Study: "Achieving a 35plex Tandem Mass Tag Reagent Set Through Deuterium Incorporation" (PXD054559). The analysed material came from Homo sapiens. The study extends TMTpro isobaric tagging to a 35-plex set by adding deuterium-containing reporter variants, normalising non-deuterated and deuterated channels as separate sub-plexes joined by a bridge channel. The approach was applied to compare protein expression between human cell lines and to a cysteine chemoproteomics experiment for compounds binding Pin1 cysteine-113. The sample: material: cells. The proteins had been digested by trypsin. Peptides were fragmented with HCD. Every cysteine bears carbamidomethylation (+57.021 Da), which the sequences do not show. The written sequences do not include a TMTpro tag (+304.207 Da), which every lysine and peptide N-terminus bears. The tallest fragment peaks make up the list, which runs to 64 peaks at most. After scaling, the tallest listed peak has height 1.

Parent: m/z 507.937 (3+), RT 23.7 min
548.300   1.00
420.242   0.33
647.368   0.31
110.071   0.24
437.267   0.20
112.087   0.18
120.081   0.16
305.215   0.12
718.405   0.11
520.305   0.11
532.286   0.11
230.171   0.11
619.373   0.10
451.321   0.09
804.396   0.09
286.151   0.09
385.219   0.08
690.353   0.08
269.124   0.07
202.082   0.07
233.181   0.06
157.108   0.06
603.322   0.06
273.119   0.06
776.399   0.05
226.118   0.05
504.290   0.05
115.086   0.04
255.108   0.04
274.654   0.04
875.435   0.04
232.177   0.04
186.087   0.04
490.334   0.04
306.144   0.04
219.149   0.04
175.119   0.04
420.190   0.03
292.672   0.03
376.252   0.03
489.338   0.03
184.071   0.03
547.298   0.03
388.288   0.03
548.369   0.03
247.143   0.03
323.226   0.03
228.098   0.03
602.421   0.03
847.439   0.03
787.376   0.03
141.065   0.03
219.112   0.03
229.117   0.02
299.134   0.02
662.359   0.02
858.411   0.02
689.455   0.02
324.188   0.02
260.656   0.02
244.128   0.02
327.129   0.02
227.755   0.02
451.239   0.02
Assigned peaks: y1 +R at 175.119 | y2 +E[-18.0106] at 286.151 | y3 +V at 385.219 | y4 +F at 532.286 | y5 +A at 603.322 | y6 +S at 690.353 | y7 +N at 804.396 | y8 +A at 875.435 | b1 +D at 420.242 | b2 +Q at 548.300 | b3 +V at 647.368 | b4 +A at 718.405 | y1-H2O at 157.108 | y2-NH3 at 269.124 | y7-NH3 at 787.376 | y8-NH3 at 858.411 | a2 at 520.305 | a3 at 619.373 | int. NS-H2O at 184.071 | int. AN at 186.087 | int. NS at 202.082 | int. AF at 219.112 | int. FV-CO at 219.149 | int. FV at 247.143 | int. ANS-H2O at 255.108 | int. ANS at 273.119 | int. SAF at 306.144 | int. NSAF at 420.190 | imm(R-NH3) at 112.087 | imm(F) at 120.081 | cleaved tag at 305.215
Peptide candidates:
- DQVANSAFVE[-18.0106]R	probable, 90%
Modifications: dehydration on E10
Matched intensity: 70%
Backbone bonds with an ion: 10 of 10
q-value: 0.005
Source protein: Heat shock protein HSP 90-alpha (HSP90AA1, P07900)
Position in protein: 500-510
Protein's organism: Homo sapiens